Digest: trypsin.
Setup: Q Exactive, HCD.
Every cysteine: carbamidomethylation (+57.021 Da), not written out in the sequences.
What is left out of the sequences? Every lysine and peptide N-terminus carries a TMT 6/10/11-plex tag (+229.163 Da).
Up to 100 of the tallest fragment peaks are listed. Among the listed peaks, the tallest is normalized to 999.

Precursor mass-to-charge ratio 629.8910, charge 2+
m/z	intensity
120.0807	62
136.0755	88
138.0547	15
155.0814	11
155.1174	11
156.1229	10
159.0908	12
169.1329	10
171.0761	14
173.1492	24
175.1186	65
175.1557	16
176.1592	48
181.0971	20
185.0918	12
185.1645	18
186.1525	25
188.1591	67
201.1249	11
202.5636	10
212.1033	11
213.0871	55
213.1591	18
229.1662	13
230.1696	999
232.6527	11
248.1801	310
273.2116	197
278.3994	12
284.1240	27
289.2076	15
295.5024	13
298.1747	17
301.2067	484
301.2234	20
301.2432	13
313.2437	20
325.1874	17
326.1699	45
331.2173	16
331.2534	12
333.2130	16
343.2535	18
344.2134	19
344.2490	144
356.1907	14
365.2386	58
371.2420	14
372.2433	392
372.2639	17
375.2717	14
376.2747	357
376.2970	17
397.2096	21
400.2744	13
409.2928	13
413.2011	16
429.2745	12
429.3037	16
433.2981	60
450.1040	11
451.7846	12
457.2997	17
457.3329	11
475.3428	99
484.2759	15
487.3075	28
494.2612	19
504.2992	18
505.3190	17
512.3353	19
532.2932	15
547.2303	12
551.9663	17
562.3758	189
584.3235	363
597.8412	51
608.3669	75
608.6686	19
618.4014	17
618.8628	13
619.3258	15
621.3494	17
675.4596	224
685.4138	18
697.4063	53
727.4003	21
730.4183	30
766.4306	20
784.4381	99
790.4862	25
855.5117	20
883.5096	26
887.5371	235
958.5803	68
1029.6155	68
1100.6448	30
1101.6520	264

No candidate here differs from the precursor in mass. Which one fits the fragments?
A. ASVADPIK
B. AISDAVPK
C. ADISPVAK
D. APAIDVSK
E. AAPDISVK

AAPDISVK, labeled E. b and y ions matched: 5 for A, 4 for B, 4 for C, 7 for D and 13 for E.

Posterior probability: 99%
Fragment annotation:
230.1696: intact tag
301.2067: b1
372.2433: b2
584.3235: b4
376.2747: y1
887.5371: y6
675.4596: y4
273.2116: a1
562.3758: y3
344.2490: a2
784.4381: b6
475.3428: y2
958.5803: y7
213.0871: internal-PD
697.4063: b5
326.1699: internal-PDI
284.1240: internal-APD
883.5096: b7
790.4862: y5
397.2096: internal-APDI
855.5117: a7
766.4306: b6-H2O
413.2011: internal-PDIS
185.0918: internal-PD-CO
457.3329: y2-H2O
201.1249: internal-IS